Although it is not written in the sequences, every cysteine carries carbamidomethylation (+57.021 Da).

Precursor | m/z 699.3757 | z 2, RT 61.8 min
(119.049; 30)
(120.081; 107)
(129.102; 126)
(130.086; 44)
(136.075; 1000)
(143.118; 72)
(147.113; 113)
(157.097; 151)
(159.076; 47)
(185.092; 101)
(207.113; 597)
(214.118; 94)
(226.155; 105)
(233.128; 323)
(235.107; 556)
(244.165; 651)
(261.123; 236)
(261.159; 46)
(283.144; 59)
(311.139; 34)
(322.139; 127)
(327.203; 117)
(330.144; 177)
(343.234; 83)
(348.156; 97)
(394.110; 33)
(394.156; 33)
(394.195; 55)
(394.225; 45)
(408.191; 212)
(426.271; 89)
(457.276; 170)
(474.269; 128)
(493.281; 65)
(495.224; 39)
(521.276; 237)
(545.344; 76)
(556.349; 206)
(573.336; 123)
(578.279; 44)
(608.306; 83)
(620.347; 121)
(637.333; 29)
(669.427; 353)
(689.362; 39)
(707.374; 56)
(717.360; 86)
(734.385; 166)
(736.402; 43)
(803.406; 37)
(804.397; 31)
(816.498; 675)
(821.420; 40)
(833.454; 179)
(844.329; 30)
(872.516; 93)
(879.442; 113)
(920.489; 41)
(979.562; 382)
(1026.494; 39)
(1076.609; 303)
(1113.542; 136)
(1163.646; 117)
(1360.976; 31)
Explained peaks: 147.113 = y(1), 244.165 = y(2), 343.234 = y(3), 457.276 = y(4), 556.349 = y(5), 669.427 = y(6), 816.498 = y(7), 979.562 = y(8), 1076.609 = y(9), 1163.646 = y(10), 235.107 = b(2), 322.139 = b(3), 129.102 = y(1)-H2O, 130.086 = y(1)-NH3, 226.155 = y(2)-H2O, 207.113 = a(2), 157.097 = int SP-CO, 159.076 = int AS, 185.092 = int SP, 214.118 = int VN, 233.128 = int PY-CO, 261.123 = int PY, 261.159 = int FL, 283.144 = int YF-CO, 311.139 = int YF, 327.203 = int LVN, 330.144 = int SPY-H2O, 348.156 = int SPY, 408.191 = int PYF, 426.271 = int LVNV, 474.269 = int FLVN, 495.224 = int SPYF, 521.276 = int PYFL, 620.347 = int PYFLV, 734.385 = int PYFLVN, 120.081 = imm(F), 136.075 = imm(Y)
Suggested sequence: YASPYFLVNVPK
Estimated confidence: 99%
Mods: none | Theoretical neutral mass: 1396.7391 Da | Bond coverage: 10 of 11 | Neutral mass: 1396.737 Da

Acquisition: Sample source (organism): Schistosoma mansoni. Recorded for this sample: material: esophageal fragment of adult worm; time: adult, 45 days after mouse infection. Proteins were cut into peptides with trypsin. Instrument for these spectra: Q Exactive HF.